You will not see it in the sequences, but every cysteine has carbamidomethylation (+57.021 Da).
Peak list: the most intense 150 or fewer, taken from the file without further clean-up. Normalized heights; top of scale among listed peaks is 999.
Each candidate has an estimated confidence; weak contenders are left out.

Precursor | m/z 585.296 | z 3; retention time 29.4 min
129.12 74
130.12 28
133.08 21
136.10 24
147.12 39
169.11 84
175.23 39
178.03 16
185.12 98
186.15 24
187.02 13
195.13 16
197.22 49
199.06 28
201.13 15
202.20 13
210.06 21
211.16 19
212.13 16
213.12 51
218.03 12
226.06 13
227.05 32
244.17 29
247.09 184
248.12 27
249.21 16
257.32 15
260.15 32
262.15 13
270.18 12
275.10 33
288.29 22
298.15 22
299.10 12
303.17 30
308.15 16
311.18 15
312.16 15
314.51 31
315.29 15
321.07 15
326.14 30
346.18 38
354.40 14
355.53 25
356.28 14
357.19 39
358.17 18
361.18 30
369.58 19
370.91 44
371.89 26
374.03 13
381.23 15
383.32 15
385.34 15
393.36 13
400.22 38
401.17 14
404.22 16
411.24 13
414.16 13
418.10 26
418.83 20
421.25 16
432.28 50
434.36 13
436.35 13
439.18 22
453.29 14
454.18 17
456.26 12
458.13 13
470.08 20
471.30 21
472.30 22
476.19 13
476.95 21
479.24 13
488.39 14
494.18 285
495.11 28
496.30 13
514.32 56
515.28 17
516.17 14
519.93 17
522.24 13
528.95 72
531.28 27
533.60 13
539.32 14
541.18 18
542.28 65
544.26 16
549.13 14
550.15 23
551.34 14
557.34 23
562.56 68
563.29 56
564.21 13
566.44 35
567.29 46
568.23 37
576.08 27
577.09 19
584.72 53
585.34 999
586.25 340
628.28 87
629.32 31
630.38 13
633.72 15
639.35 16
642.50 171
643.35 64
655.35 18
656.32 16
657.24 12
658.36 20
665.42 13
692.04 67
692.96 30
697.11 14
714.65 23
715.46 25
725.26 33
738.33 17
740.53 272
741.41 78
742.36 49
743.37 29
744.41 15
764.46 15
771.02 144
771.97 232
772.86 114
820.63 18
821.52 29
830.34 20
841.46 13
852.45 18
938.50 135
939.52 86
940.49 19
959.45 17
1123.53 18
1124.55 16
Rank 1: not identified
Precursor neutral mass: 1752.866 Da

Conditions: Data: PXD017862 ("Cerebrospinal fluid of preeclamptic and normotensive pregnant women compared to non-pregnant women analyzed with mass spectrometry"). Sample origin: Homo sapiens. CSF (1 mL) taken before anesthetic administration, centrifuged within one hour, stored at -80 °C; label-free LC-MS/MS on an Orbitrap Fusion Lumos. Conditions of this sample: material: cerebrospinal fluid. Proteins were digested with trypsin. MS instrument: Orbitrap Fusion Lumos | fragmentation: HCD. Low-resolution MS/MS; allow 0.5 m/z on fragment masses.